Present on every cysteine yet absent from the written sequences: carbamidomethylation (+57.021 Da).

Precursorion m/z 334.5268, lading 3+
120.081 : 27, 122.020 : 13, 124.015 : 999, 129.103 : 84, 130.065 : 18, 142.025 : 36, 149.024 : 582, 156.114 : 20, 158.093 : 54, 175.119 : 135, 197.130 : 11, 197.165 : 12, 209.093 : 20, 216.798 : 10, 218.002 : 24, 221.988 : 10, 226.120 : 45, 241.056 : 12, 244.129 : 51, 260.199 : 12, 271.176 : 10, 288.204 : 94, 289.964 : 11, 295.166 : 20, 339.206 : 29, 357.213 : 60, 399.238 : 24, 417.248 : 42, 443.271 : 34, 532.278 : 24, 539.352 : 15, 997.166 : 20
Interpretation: DKILDEIR (0.99)
Mods: none; Calculated monoisotopic mass: 1000.5553 Da; Error: +3.2 ppm; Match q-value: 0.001; Protein match: 2',3'-cyclic-nucleotide 2'-phosphodiesterase/3'-nucleotidase (HMPREF9195_00555, A0AA87TFS9); Position in protein: 602-609; Precursor neutral mass: 1000.559 Da; Residues whose order the peaks leave open: D1-K2
Peaks accounted for: 175.119 = y1 +R | 288.204 = y2 +I | 417.248 = y3 +E | 532.278 = y4 +D | 244.129 = b2 +DK | 357.213 = b3 +I | 158.093 = y1-NH3 | 271.176 = y2-NH3 | 399.238 = y3-H2O | 226.120 = b2-H2O | 339.206 = b3-H2O

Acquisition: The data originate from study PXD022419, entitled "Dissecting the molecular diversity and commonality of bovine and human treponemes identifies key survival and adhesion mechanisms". Experimental condition: material: cell pellet. The digest was prepared with trypsin. Instrument used: Q Exactive.